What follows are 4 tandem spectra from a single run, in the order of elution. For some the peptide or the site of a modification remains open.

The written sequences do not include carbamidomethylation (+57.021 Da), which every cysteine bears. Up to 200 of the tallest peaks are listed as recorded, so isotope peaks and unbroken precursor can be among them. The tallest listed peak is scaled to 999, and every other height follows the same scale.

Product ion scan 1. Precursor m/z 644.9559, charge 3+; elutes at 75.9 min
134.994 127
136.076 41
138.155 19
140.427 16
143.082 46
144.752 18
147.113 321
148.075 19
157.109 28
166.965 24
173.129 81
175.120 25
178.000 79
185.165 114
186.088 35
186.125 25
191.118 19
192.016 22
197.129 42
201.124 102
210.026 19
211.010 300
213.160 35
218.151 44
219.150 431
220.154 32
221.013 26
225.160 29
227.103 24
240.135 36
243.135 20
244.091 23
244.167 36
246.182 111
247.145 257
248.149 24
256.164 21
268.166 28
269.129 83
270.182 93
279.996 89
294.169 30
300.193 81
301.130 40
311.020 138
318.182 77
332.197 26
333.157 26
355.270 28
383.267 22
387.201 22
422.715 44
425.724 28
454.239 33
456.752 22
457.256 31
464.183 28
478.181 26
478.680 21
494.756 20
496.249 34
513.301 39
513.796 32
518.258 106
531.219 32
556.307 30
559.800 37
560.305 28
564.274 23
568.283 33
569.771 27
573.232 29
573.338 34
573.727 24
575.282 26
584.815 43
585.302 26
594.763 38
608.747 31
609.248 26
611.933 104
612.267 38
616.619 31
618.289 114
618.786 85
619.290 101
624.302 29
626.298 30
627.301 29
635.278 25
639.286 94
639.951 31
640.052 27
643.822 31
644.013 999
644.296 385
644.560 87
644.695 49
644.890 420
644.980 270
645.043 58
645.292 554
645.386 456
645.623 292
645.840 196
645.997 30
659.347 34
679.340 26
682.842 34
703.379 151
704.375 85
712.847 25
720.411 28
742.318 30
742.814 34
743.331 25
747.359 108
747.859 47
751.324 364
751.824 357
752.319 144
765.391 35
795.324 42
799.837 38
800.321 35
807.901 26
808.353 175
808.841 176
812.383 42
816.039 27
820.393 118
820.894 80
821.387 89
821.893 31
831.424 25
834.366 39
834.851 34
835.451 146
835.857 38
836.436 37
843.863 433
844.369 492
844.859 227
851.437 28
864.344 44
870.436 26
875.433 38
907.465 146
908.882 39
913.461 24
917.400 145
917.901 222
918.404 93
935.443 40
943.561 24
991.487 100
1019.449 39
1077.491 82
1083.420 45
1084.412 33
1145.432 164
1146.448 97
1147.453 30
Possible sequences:
1. VFANPEDCAGFGKGENAK with a sodium ion in place of a proton (+21.982 Da); the site is not settled (high)
Organism: Mus musculus
Explained peaks: 147.113 is y1 +K; 218.151 is y2 +A; 332.197 is y3 +N; 518.258 is y5 +GE; 703.379 is y7 +GK; 425.724 is y8²⁺ +F; 907.465 is y9 +G; 454.239 is y9²⁺; 569.771 is y11²⁺ +CA; 751.324 is y14²⁺ +PE[Cation:Na]D; 843.863 is y16²⁺ +AN; 917.400 is y17²⁺ +F; 611.933 is y17³⁺; 247.145 is b2 +VF; 318.182 is b3 +A; 795.324 is b7; 1083.420 is b10 +CAG; 201.124 is y2-NH3; 742.318 is y14-H2O²⁺; 742.814 is y14-NH3²⁺; 799.837 is y15-NH3²⁺; 834.851 is y16-H2O²⁺; 908.882 is y17-NH3²⁺; 219.150 is a2; 639.286 is p-NH3³⁺; 186.088 is AN internal; 186.125 is GK internal; 244.091 is EN internal; 333.157 is FAN internal; 220.154 is a2+i; 248.149 is b2+i; 612.267 is y17³⁺+i; 751.824 is y14²⁺+i; 752.319 is y14²⁺+2i; 844.369 is y16²⁺+i; 917.901 is y17²⁺+i; 918.404 is y17²⁺+2i

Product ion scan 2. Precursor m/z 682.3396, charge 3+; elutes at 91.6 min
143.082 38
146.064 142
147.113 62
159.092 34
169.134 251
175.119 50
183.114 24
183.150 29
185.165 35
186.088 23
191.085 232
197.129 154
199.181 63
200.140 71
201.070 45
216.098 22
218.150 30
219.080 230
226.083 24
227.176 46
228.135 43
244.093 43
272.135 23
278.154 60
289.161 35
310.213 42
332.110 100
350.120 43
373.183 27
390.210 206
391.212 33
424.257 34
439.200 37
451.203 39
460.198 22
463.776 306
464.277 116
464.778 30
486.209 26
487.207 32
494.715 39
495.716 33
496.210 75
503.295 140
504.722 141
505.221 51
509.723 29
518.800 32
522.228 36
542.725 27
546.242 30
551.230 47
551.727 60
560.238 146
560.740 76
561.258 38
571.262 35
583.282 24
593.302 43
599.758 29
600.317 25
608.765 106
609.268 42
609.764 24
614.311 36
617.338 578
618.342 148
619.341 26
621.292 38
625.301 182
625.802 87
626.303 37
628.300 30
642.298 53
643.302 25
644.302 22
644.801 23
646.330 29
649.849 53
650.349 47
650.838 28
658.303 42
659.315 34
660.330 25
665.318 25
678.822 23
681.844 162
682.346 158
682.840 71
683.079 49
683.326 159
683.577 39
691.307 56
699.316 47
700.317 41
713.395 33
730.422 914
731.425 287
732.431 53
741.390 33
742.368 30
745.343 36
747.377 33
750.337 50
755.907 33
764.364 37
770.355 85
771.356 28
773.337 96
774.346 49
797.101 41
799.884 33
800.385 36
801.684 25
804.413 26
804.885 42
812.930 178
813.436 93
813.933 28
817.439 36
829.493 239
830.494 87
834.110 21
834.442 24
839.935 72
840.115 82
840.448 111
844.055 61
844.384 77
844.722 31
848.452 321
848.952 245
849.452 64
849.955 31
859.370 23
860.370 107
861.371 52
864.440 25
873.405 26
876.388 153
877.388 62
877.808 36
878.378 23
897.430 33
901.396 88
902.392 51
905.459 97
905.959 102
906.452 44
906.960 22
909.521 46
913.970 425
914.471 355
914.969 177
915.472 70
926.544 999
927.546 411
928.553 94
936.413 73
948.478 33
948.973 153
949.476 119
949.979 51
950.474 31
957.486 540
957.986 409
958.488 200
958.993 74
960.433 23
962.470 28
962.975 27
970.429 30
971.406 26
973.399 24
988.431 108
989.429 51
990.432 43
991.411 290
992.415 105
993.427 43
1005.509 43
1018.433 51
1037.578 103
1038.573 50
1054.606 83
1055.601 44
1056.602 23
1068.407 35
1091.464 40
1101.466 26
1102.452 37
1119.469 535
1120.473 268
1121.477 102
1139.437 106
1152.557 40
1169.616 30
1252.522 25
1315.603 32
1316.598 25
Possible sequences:
1. MSMANRGQN[Deamidated]QPVLNITNR (high)
Modified residues: deamidation on N9; Monoisotopic mass: 2043.9942 Da; Error: +1.3 ppm; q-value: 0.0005; Organism: Mus musculus
Explained peaks: 175.119 is y1 +R; 289.161 is y2 +N; 390.210 is y3 +T; 503.295 is y4 +I; 617.338 is y5 +N; 730.422 is y6 +L; 829.493 is y7 +V; 926.544 is y8 +P; 463.776 is y8²⁺; 1054.606 is y9 +Q; 755.907 is y13²⁺; 812.930 is y14²⁺ +N; 848.452 is y15²⁺ +A; 913.970 is y16²⁺ +M; 957.486 is y17²⁺ +S; 219.080 is b2 +MS; 350.120 is b3 +M; 691.307 is b6 +ANR; 876.388 is b8 +GQ; 991.411 is b9 +N[Deamidated]; 496.210 is b9²⁺; 1119.469 is b10 +Q; 560.238 is b10²⁺; 608.765 is b11²⁺ +P; 1315.603 is b12 +V; 658.303 is b12²⁺; 272.135 is y2-NH3; 373.183 is y3-NH3; 600.317 is y5-NH3; 713.395 is y6-NH3; 909.521 is y8-NH3; 1037.578 is y9-NH3; 518.800 is y9-H2O²⁺; 804.413 is y14-NH3²⁺; 839.935 is y15-NH3²⁺; 905.459 is y16-NH3²⁺; 948.478 is y17-H2O²⁺; 948.973 is y17-NH3²⁺; 201.070 is b2-H2O; 332.110 is b3-H2O; 973.399 is b9-H2O; 487.207 is b9-H2O²⁺; 1101.466 is b10-H2O; 1102.452 is b10-NH3; 551.230 is b10-H2O²⁺; 551.727 is b10-NH3²⁺; 599.758 is b11-H2O²⁺; 191.085 is a2; 169.134 is PV-CO internal; 186.088 is AN internal; 197.129 is PV internal; 200.140 is LN-CO internal; 216.098 is TN internal; 228.135 is LN internal; 244.093 is QN[Deamidated] internal; 310.213 is PVL internal; 424.257 is PVLN internal; 391.212 is y3+i; 464.277 is y8²⁺+i; 464.778 is y8²⁺+2i; 560.740 is b10²⁺+i; 609.268 is b11²⁺+i; 609.764 is b11²⁺+2i; 618.342 is y5+i; 619.341 is y5+2i; 731.425 is y6+i; 732.431 is y6+2i; 813.436 is y14²⁺+i; 813.933 is y14²⁺+2i; 830.494 is y7+i; 848.952 is y15²⁺+i; 849.452 is y15²⁺+2i; 849.955 is y15²⁺+3i; 877.388 is b8+i; 905.959 is y16-NH3²⁺+i; 914.471 is y16²⁺+i; 914.969 is y16²⁺+2i; 915.472 is y16²⁺+3i; 927.546 is y8+i; 928.553 is y8+2i; 949.476 is y17-NH3²⁺+i; 949.979 is y17-NH3²⁺+2i; 950.474 is y17-NH3²⁺+3i; 957.986 is y17²⁺+i; 958.488 is y17²⁺+2i; 958.993 is y17²⁺+3i; 992.415 is b9+i; 993.427 is b9+2i; 1038.573 is y9-NH3+i; 1055.601 is y9+i; 1056.602 is y9+2i; 1120.473 is b10+i; 1121.477 is b10+2i; 1316.598 is b12+i

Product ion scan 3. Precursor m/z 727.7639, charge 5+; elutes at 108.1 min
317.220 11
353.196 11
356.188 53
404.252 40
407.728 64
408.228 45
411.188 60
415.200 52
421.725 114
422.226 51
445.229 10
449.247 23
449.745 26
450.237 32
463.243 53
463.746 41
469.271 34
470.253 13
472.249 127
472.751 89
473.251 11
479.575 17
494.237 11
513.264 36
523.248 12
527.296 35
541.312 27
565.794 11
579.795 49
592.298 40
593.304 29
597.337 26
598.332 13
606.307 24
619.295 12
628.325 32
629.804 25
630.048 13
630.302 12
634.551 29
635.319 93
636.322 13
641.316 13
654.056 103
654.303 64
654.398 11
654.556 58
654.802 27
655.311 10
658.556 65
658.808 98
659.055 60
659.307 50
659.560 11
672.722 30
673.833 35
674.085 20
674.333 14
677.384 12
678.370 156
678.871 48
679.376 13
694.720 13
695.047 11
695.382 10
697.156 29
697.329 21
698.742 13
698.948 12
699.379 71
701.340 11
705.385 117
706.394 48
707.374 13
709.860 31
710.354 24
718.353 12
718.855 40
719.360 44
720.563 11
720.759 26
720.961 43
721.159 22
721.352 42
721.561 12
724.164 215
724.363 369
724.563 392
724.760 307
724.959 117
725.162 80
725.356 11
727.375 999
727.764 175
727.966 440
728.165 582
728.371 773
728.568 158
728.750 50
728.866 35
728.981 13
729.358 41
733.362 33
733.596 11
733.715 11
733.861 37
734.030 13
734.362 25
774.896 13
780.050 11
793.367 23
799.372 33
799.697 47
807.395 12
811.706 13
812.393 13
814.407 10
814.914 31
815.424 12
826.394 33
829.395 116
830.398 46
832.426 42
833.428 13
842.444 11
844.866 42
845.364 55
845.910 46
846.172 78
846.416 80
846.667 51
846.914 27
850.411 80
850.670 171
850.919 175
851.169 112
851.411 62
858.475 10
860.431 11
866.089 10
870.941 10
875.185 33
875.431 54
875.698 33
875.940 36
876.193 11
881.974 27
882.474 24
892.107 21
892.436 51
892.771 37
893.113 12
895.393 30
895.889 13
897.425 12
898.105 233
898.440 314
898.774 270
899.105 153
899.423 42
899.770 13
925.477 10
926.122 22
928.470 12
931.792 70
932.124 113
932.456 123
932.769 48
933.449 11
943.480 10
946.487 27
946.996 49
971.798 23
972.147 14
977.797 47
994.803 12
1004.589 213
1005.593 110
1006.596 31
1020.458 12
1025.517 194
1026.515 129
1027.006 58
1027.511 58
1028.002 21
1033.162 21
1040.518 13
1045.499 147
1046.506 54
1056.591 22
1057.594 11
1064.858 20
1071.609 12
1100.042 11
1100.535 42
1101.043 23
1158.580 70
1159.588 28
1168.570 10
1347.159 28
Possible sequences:
1. HVHAFIHTPTGTHFCEVEQMRN[Deamidated]GPPVIHSGIK (moderate)
Explained peaks: 317.220 is y3 +GIK; 404.252 is y4 +S; 541.312 is y5 +H; 1004.589 is y10; 832.426 is y15²⁺; 881.974 is y16²⁺ +V; 946.487 is y17²⁺ +E; 1100.042 is y19²⁺ +FC; 1168.570 is y20²⁺ +H; 898.105 is y24³⁺; 931.792 is y25³⁺ +T; 445.229 is b4; 592.298 is b5 +F; 705.385 is b6 +I; 353.196 is b6²⁺; 842.444 is b7 +H; 421.725 is b7²⁺; 943.480 is b8 +T; 472.249 is b8²⁺; 718.855 is b13²⁺; 479.575 is b13³⁺; 356.188 is b3-H2O; 925.477 is b8-H2O; 463.243 is b8-H2O²⁺; 709.860 is b13-H2O²⁺; 677.384 is a6; 724.164 is p-H2O⁵⁺; 724.363 is p-NH3⁵⁺; 727.764 is p⁵⁺; 449.247 is IHTP internal; 494.237 is PTGTH internal; 422.226 is b7²⁺+i; 463.746 is b8-H2O²⁺+i; 472.751 is b8²⁺+i; 473.251 is b8²⁺+2i; 593.304 is b5+i; 706.394 is b6+i; 719.360 is b13²⁺+i; 724.563 is p-NH3⁵⁺+i; 724.760 is p-NH3⁵⁺+2i; 724.959 is p-NH3⁵⁺+3i; 727.966 is p⁵⁺+i; 728.165 is p⁵⁺+2i; 728.371 is p⁵⁺+3i; 882.474 is y16²⁺+i; 898.440 is y24³⁺+i; 898.774 is y24³⁺+2i; 899.105 is y24³⁺+3i; 932.124 is y25³⁺+i; 932.456 is y25³⁺+2i; 946.996 is y17²⁺+i; 1005.593 is y10+i; 1006.596 is y10+2i

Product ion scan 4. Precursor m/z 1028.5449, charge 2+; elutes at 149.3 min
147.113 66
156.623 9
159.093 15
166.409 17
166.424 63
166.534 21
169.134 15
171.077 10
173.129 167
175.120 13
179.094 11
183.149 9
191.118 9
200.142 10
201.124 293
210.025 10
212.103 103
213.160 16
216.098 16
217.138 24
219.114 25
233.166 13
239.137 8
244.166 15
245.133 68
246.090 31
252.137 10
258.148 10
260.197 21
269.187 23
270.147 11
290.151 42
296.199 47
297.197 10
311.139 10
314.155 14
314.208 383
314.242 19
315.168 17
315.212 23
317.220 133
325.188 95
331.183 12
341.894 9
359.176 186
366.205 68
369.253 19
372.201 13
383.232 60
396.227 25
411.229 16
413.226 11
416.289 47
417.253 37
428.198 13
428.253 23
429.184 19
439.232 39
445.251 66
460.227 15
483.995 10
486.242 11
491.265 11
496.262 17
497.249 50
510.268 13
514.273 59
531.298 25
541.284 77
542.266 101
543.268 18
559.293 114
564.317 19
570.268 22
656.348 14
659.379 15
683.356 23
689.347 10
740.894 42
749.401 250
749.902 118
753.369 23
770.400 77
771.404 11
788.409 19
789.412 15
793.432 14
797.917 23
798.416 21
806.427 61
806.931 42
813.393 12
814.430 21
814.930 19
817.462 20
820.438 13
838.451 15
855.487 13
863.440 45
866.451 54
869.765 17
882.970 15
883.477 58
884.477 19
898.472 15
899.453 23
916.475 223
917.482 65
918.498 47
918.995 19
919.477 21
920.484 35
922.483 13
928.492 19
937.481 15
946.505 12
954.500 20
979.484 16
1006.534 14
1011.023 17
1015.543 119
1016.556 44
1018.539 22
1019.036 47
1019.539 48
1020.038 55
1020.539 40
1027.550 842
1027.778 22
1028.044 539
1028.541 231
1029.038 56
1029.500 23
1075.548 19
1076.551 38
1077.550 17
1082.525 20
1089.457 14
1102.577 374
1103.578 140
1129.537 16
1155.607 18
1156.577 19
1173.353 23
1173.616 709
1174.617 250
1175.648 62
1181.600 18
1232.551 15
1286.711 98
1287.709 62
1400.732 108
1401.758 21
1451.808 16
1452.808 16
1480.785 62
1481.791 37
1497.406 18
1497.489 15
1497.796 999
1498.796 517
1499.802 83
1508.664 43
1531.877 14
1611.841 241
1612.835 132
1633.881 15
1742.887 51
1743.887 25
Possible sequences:
1. TVLMNPNIASVQT[Formyl]NEVGLK (high)
Modified residues: formylation on T13; Monoisotopic mass: 2055.0670 Da; Error: +4.0 ppm; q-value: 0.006; Organism: Mus musculus
Explained peaks: 147.113 is y1 +K; 260.197 is y2 +L; 317.220 is y3 +G; 416.289 is y4 +V; 659.379 is y6 +NE; 788.409 is y7 +T[Formyl]; 916.475 is y8 +Q; 1015.543 is y9 +V; 1102.577 is y10 +S; 1173.616 is y11 +A; 1286.711 is y12 +I; 1400.732 is y13 +N; 1497.796 is y14 +P; 749.401 is y14²⁺; 1611.841 is y15 +N; 806.427 is y15²⁺; 1742.887 is y16 +M; 928.492 is y17²⁺ +L; 201.124 is b2 +TV; 314.208 is b3 +L; 445.251 is b4 +M; 559.293 is b5 +N; 656.348 is b6 +P; 770.400 is b7 +N; 883.477 is b8 +I; 954.500 is b9 +A; 898.472 is y8-H2O; 899.453 is y8-NH3; 1155.607 is y11-H2O; 1156.577 is y11-NH3; 1480.785 is y14-NH3; 740.894 is y14-NH3²⁺; 797.917 is y15-NH3²⁺; 863.440 is y16-NH3²⁺; 919.477 is y17-H2O²⁺; 296.199 is b3-H2O; 541.284 is b5-H2O; 542.266 is b5-NH3; 753.369 is b7-NH3; 866.451 is b8-NH3; 937.481 is b9-NH3; 173.129 is a2; 417.253 is a4; 531.298 is a5; 1028.541 is p²⁺; 212.103 is NP internal; 213.160 is VL internal; 217.138 is LM-CO internal; 245.133 is LM internal; 246.090 is MN internal; 258.148 is ASV internal; 315.168 is SVQ internal; 325.188 is PNI internal; 359.176 is LMN internal; 396.227 is PNIA internal; 439.232 is NPNI internal; 315.212 is b3+i; 543.268 is b5-NH3+i; 749.902 is y14²⁺+i; 771.404 is b7+i; 789.412 is y7+i; 798.416 is y15-NH3²⁺+i; 806.931 is y15²⁺+i; 884.477 is b8+i; 917.482 is y8+i; 1029.038 is p²⁺+i; 1103.578 is y10+i; 1174.617 is y11+i; 1287.709 is y12+i; 1481.791 is y14-NH3+i; 1498.796 is y14+i; 1499.802 is y14+2i; 1612.835 is y15+i; 1743.887 is y16+i

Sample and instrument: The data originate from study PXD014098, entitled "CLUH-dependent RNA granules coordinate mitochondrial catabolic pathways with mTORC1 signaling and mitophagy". Sample: Mus musculus. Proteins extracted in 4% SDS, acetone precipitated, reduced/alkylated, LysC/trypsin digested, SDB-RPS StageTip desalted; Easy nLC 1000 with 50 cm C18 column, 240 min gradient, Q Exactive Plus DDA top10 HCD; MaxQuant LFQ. Sample details: material: primary hepatocytes; genotype: liver-specific Cluh knockout. Enzyme used for proteolysis: trypsin. Fragmentation was done with HCD.